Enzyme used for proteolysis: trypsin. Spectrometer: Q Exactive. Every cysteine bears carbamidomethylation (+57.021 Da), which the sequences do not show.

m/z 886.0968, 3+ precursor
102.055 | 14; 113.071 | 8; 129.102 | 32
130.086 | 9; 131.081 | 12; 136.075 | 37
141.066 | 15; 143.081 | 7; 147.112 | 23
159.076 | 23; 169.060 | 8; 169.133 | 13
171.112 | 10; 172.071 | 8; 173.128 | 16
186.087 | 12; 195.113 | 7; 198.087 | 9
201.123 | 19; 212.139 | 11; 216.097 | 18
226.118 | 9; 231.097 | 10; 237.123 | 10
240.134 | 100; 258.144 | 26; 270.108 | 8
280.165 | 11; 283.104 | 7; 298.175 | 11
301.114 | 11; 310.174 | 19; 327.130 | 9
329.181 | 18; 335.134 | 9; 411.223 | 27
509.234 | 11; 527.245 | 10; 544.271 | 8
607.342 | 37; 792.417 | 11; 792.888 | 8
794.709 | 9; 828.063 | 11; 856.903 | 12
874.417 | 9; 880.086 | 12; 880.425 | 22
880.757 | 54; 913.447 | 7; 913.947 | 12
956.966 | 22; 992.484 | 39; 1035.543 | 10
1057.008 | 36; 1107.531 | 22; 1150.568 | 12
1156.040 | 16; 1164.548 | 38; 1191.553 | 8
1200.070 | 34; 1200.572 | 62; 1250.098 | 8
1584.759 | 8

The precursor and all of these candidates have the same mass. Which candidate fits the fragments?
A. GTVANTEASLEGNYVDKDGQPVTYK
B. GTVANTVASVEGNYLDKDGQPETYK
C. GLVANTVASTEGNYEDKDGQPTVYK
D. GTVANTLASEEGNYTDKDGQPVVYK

GTVANTEASLEGNYVDKDGQPVTYK, choice A.

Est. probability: 0.99
Identified fragments:
ion	m/z
y1+	147.112
y2+	310.174
y3+	411.223
y5+	607.342
y7+	792.417
y9+	1035.543
y10+	1150.568
y15++	856.903
y16++	913.447
y17++	956.966
y18++	992.484
y19++	1057.008
y20++	1107.531
y21++	1164.548
y22++	1200.070
b2+	159.076
b3+	258.144
b4+	329.181
b6+	544.271
y1-H2O+	129.102
y1-NH3+	130.086
y21-NH3++	1156.040
y22-NH3++	1191.553
b2-H2O+	141.066
b3-H2O+	240.134
b6-NH3+	527.245
a2+	131.081
prec-H2O+++	880.086
prec-NH3+++	880.425
internal VA	171.112
internal GN	172.071
internal TV-CO	173.128
internal AN	186.087
internal NT-H2O	198.087
internal TV	201.123
internal NT	216.097
internal QP	226.118
internal TE	231.097
internal PVT-H2O	280.165
internal EGN-H2O	283.104
internal PVT	298.175
internal EGN	301.114
internal GNY	335.134
immonium E	102.055
immonium Y	136.075
prec-NH3+++ isotope	880.757
y16++ isotope	913.947
y22++ isotope	1200.572